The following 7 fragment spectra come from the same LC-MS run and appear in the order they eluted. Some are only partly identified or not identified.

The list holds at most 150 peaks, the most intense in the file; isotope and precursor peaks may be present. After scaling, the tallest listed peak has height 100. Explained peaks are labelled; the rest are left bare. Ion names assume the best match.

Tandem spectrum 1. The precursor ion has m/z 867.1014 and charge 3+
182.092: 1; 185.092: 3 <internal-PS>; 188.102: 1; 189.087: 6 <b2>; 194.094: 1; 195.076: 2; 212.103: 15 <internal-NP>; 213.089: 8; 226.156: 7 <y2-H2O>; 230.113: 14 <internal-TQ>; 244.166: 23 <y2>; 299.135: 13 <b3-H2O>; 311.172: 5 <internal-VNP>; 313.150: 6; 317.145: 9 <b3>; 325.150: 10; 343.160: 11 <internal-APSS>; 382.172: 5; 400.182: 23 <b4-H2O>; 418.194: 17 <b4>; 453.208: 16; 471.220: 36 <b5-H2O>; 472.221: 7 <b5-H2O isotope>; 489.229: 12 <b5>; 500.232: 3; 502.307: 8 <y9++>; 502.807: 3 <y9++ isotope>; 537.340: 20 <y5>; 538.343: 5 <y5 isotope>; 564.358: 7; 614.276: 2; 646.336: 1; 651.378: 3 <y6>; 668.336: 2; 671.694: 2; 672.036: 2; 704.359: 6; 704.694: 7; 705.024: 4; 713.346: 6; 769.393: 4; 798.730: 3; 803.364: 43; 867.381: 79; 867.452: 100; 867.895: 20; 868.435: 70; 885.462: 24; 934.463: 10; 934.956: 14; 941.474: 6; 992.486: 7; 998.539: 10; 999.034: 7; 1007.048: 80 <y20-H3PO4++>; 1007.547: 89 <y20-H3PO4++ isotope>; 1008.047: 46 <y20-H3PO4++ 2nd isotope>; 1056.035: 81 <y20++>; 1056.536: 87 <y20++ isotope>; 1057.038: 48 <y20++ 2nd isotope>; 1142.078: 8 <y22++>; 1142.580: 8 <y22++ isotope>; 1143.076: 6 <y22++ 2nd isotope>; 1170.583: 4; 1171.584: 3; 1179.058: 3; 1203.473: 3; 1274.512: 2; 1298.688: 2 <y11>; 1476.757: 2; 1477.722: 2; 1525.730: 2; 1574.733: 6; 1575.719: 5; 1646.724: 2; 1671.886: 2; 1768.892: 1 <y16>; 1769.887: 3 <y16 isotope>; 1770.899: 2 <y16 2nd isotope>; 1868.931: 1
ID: STQTAPSSAPSTGQKS(+79.97)PRVNPPVPK
Reliability: very likely
Calculated monoisotopic mass: 2598.2803 Da | Intensity explained: 57% | Protein: Nuclear pore complex protein Nup214 (Nup214, Q80U93) | Position in protein: 645-669 | Precursor neutral mass: 2598.282 Da | Residues whose order the peaks leave open: S1-T2, P6-A9, P10-Q14, K15-S16, P17-V19, P21-V23, P24-K25

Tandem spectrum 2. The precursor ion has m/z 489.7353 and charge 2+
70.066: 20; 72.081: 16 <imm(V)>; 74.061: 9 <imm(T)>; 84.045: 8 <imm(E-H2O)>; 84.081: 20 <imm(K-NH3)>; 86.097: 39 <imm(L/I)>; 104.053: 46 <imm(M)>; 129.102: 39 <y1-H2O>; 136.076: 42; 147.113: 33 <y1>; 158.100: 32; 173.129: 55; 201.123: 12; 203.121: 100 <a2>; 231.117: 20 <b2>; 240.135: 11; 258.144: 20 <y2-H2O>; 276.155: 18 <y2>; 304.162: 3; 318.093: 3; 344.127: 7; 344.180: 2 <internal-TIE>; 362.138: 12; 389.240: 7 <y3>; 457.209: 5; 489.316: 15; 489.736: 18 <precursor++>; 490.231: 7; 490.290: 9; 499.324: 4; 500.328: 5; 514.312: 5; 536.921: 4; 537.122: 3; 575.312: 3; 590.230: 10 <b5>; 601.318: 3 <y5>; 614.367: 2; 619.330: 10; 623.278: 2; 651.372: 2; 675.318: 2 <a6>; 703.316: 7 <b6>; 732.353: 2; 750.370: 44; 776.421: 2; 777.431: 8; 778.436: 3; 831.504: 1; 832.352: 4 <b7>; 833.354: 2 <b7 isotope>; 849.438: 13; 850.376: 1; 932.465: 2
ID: MVM(+15.99)E(-18.01)TIEK
Reliability: toss-up
Could also be: MVM(+15.99)ET(-18.01)IEK (long shot)
Precursor neutral mass: 977.456 Da

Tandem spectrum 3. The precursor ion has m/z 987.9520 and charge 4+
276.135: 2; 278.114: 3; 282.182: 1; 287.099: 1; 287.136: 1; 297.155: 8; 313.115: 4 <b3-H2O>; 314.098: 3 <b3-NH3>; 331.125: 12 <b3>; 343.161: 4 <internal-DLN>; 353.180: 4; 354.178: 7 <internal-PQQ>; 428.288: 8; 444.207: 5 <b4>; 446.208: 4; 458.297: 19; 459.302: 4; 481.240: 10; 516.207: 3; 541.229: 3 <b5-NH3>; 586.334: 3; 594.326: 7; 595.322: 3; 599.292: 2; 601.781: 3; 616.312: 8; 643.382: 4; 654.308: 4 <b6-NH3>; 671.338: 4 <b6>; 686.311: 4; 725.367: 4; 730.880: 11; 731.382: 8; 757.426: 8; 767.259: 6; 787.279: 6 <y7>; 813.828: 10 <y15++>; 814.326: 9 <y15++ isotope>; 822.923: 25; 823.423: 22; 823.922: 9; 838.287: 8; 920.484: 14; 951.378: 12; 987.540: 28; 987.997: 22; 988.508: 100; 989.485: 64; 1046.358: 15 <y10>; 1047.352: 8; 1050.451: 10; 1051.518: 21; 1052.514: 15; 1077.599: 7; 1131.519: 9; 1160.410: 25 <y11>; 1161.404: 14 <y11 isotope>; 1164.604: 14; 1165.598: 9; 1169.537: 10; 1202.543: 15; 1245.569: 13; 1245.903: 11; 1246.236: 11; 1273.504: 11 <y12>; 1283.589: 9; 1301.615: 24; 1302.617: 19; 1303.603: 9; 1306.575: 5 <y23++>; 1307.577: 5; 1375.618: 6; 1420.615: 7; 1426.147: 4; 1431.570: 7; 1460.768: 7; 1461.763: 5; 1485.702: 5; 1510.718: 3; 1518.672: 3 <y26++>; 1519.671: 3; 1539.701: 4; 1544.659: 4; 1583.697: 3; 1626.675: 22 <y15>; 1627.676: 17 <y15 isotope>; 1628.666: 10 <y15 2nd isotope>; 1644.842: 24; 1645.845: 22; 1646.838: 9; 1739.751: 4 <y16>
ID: NTDLNLLEWTHYSMKPHEIPQQLNGSDCGM(+15.99)FT(-18.01)CK
Reliability: long shot
Could also be: NTDLNLLEWTHYSMKPHEIPQQLNGS(-18.01)DCGM(+15.99)FTCK (long shot); NTDLNLLEWTHYSMKPHEIPQQLNGSD(-18.01)CGM(+15.99)FTCK (long shot)
Precursor neutral mass: 3947.779 Da

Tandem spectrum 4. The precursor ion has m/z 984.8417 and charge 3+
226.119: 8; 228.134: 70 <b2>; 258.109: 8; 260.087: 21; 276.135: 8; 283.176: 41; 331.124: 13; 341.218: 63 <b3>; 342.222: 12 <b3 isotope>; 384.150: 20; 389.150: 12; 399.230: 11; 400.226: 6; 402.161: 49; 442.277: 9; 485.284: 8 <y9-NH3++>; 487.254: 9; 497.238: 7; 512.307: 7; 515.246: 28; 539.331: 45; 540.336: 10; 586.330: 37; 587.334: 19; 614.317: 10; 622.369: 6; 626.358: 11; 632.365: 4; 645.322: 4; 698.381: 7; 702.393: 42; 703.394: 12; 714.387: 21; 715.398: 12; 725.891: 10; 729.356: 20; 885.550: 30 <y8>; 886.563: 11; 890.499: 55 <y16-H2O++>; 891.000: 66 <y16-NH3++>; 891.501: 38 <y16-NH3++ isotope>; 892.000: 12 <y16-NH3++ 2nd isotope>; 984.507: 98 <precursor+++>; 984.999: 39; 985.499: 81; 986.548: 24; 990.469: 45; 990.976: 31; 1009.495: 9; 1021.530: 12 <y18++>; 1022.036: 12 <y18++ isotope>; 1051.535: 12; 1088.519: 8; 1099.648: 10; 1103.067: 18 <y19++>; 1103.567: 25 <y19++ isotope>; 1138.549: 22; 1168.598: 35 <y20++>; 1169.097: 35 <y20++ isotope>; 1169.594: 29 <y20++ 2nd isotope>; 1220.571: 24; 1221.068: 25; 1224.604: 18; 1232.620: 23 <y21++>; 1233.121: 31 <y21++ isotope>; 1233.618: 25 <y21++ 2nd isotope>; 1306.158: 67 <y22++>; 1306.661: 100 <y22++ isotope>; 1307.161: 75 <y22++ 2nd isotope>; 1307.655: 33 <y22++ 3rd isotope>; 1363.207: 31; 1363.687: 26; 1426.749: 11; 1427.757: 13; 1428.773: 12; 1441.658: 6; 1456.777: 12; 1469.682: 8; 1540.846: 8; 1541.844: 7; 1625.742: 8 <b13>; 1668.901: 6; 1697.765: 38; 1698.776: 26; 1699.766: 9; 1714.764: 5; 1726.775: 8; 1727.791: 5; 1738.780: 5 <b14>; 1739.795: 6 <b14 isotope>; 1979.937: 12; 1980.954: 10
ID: NLIFQMYDEGEREINITPSLAEKIK at M+1
Reliability: very likely
Calculated monoisotopic mass: 2950.5110 Da | Intensity explained: 46% | Protein: Structural maintenance of chromosomes flexible hinge domain-containing protein 1 (Smchd1, Q6P5D8) | Position in protein: 1069-1093 | Precursor neutral mass: 2951.503 Da (M+1 peak) | Residues whose order the peaks leave open: N1-L2, D8-E13, N15-T17, P18-K25

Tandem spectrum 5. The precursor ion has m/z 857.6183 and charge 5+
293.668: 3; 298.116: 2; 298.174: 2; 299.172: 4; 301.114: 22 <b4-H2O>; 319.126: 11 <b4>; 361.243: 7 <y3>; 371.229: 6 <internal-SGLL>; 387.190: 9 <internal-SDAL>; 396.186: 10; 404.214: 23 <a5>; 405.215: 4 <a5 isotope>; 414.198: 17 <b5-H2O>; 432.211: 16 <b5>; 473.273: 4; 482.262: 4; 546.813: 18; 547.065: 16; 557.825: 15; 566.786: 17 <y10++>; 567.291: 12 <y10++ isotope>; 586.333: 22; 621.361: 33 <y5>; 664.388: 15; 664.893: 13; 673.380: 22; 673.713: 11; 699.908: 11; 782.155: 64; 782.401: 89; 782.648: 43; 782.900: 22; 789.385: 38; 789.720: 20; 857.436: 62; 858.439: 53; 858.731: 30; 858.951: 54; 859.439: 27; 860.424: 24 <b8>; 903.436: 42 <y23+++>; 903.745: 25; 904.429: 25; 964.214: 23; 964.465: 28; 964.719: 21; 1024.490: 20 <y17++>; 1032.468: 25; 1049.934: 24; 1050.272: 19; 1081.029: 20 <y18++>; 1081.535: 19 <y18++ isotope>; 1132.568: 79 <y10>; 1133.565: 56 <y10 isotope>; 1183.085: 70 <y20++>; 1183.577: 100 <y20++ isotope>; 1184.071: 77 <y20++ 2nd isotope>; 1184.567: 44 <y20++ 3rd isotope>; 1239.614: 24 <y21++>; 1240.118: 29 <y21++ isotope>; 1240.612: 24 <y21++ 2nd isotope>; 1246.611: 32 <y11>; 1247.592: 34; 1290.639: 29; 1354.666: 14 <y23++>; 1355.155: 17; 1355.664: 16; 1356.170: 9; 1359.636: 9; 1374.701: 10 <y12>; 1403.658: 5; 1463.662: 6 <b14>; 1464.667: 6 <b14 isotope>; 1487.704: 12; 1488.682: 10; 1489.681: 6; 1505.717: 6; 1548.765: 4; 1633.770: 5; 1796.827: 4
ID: SSSGLLEWDSKSDALETLGFLNHYQMKNPN(-17.03)GPYPYTLK
Reliability: long shot
Precursor neutral mass: 4283.055 Da

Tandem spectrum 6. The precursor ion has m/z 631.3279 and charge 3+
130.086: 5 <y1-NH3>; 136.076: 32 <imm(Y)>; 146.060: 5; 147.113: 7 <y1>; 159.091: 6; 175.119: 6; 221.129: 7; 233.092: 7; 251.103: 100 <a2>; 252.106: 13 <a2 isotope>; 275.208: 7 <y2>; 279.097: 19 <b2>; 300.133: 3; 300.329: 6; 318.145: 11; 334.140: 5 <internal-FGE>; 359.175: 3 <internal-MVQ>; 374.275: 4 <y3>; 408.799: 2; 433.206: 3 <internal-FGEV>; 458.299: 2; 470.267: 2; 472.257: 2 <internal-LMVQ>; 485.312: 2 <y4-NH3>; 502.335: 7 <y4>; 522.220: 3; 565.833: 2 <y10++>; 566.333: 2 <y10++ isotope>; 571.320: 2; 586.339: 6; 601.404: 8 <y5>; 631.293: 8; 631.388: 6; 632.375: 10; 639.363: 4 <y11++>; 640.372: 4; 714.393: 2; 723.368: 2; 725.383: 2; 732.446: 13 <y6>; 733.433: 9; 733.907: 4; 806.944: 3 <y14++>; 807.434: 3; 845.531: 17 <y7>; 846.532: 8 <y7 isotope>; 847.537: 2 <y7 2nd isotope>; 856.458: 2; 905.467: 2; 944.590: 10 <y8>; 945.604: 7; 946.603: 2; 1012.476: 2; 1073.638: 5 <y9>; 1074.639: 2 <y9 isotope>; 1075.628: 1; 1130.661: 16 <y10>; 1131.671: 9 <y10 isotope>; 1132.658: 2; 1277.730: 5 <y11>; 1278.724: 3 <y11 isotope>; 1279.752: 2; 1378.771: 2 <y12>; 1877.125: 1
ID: DYFSTFGEVLMVQVKK at M+1
Reliability: near certain
Calculated monoisotopic mass: 1889.9597 Da | Intensity explained: 70% | Protein: TAR DNA-binding protein 43 (Tardbp, Q921F2) | Position in protein: 122-137 | Precursor neutral mass: 1890.962 Da (M+1 peak) | Residues whose order the peaks leave open: D1-Y2, F3-S4

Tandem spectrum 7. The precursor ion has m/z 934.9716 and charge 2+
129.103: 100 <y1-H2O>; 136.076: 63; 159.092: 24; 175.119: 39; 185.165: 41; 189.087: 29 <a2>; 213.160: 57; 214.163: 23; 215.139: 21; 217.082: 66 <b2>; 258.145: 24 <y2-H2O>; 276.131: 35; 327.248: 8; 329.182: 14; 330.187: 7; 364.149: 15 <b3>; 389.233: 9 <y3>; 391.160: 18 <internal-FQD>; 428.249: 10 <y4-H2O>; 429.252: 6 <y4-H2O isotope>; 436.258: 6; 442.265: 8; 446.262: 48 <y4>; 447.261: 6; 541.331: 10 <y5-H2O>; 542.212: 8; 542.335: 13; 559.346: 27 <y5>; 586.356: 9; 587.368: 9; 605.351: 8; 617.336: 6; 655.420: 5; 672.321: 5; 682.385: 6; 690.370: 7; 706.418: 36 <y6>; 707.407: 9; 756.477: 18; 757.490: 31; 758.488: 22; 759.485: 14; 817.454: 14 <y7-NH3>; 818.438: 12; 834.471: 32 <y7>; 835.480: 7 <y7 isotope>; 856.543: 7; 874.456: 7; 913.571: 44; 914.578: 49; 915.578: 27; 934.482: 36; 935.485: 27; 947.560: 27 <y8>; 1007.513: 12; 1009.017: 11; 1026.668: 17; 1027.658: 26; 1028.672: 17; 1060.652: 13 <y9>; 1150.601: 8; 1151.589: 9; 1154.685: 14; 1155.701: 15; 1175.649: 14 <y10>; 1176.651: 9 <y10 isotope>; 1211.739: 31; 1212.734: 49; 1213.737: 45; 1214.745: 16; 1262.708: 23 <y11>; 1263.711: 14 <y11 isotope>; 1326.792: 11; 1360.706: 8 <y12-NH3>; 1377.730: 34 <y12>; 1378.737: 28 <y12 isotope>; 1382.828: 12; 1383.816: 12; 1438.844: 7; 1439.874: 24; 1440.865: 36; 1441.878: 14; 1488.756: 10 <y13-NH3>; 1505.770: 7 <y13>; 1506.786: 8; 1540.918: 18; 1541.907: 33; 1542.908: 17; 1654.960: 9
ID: SEFQDSDLLQFLGLEK
Reliability: near certain
Calculated monoisotopic mass: 1867.9204 Da | Intensity explained: 35% | Protein: Growth/differentiation factor 3 (Gdf3, Q07104) | Position in protein: 23-38 | Precursor neutral mass: 1867.929 Da | Residues whose order the peaks leave open: S1-E2, L14-K16

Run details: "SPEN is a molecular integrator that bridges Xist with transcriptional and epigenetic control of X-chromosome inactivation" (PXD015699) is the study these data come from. In terms of species, the sample is from Mus musculus. Recorded for this sample: material: nuclear extract; extract: GFP-trap immunoprecipitate. Digestion of the proteins employed trypsin. MS/MS on Q Exactive HF-X, fragmentation by HCD.